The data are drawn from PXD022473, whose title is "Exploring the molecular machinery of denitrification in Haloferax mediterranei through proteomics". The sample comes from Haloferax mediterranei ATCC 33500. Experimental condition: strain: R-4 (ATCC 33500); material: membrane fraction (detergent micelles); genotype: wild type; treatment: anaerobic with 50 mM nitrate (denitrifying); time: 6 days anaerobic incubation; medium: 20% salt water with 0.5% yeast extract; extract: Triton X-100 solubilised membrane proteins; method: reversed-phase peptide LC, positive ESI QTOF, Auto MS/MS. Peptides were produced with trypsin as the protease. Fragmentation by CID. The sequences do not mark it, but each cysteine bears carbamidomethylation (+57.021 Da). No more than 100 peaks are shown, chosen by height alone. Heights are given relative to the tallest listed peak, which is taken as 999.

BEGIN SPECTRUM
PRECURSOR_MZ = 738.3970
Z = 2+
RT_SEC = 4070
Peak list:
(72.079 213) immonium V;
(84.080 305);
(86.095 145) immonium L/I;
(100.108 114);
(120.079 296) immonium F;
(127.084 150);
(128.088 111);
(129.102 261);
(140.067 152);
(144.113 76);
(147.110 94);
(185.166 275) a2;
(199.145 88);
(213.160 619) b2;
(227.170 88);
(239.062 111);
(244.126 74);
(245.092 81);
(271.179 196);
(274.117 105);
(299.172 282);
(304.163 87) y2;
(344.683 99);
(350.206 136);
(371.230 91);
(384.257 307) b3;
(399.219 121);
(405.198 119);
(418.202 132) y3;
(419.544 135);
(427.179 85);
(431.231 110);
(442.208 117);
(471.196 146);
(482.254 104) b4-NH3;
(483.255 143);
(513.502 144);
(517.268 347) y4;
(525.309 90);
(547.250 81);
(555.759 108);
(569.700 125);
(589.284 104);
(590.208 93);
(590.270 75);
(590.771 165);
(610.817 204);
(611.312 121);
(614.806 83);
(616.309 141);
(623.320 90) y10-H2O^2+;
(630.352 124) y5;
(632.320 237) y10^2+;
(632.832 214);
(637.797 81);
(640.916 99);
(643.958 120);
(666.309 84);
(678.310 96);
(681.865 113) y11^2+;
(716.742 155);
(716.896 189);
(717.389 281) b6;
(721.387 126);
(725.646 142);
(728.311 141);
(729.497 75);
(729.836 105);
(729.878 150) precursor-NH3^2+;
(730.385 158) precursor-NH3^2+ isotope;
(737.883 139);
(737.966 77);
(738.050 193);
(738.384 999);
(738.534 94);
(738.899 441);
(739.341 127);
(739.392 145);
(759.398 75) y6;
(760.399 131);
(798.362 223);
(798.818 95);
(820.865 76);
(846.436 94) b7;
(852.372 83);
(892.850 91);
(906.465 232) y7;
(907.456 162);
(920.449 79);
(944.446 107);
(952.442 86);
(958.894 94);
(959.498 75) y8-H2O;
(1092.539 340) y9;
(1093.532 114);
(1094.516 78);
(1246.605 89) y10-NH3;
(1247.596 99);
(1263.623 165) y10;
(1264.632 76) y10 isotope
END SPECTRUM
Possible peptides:
* IVK[Carbamyl]DAFEIVNER, fairly high
Modifications: carbamylation on K3
Molecular formula: C65H106N18O21
Share of listed intensity explained: 32%
Source protein: Small ribosomal subunit protein uS7 (rps7, I3R1G8)